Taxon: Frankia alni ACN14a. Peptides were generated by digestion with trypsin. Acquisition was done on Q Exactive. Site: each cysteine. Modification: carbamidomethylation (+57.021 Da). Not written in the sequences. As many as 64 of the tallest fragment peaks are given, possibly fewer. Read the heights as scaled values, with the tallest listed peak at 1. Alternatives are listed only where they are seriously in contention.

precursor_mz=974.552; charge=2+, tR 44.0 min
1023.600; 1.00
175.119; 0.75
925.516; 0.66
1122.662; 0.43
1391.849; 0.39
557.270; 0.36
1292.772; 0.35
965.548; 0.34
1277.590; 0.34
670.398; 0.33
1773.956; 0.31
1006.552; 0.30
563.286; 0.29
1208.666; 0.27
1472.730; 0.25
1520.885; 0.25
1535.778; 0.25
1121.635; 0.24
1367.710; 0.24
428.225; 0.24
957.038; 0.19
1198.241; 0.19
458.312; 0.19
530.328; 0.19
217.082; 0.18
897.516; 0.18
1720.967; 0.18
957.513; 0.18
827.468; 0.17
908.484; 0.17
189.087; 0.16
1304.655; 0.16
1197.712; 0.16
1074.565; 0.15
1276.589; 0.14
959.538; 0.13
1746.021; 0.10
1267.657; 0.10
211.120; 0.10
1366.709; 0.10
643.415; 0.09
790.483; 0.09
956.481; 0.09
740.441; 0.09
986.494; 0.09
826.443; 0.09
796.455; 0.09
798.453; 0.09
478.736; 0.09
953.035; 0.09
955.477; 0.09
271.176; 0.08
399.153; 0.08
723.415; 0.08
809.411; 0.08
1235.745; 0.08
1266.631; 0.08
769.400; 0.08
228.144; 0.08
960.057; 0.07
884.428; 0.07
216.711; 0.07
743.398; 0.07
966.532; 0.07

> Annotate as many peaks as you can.
y1 = 175.119, y4 = 458.312, y8 = 740.441, y9 = 827.468, y11 = 1023.600, y12 = 1122.662, y13 = 1235.745, y14 = 1292.772, y15 = 1391.849, y16 = 1520.885, y18 = 1720.967, b2 = 228.144, b4 = 428.225, b5 = 557.270, b8 = 826.443, b9 = 925.516, b11 = 1121.635, b12 = 1208.666, y2-NH3 = 271.176, y8-NH3 = 723.415, b2-NH3 = 211.120, b8-NH3 = 809.411, b9-NH3 = 908.484, a8 = 798.453, a9 = 897.516, prec-H2O^2+ = 965.548

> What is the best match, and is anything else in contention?
ARAEEVGIVPVSPGAGAVLR (confidence 99%)

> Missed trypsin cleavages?
1 missed, following R2.